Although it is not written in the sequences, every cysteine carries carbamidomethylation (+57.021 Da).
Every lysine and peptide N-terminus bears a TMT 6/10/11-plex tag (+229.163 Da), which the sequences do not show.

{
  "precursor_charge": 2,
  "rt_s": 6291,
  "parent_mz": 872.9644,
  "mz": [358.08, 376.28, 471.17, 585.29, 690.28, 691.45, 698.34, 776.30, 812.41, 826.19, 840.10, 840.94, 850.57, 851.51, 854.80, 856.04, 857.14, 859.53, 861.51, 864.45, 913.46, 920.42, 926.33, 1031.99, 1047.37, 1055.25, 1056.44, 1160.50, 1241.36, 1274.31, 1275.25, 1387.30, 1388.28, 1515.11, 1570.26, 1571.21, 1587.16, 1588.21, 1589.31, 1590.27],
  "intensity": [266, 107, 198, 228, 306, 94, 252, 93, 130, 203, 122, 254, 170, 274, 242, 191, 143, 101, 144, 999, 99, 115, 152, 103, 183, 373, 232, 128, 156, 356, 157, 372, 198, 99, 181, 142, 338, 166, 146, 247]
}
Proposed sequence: QINLNNEWTVER
Confidence: 0.99
Formula: C73[13C]4H122N21[15N]O24; Share of listed intensity explained: 45%; Backbone bonds with an ion: 8 of 11; Source protein: Volume-regulated anion channel subunit LRRC8B (Lrrc8b, Q5DU41); Location: 398-409; Protein's organism: Mus musculus; Neutral mass: 1743.914 Da
Identified fragments:
m/z 1055.25: b7
m/z 1387.30: y11
m/z 1274.31: y10
m/z 690.28: y5
m/z 358.08: b1
m/z 698.34: b4
m/z 1056.44: b7 M+1
m/z 585.29: b3
m/z 1388.28: y11 M+1
m/z 471.17: b2
m/z 1047.37: y8
m/z 1275.25: y10 M+1
m/z 1241.36: b8
m/z 926.33: b6
m/z 812.41: b5
m/z 1160.50: y9
m/z 691.45: y5 M+1

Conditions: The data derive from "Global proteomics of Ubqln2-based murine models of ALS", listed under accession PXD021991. Organisms in this study: Homo sapiens and Mus musculus. The sample: material: hippocampus; tmt channels: Ubqln2 knockout and wild type littermates mixed; method: TMT10-plex SPS-MS3, Orbitrap Fusion; fraction: 5. Proteolysis was carried out with trypsin. The technique used to fragment the peptides was CID. MS2 resolution: low (0.5 m/z tolerance).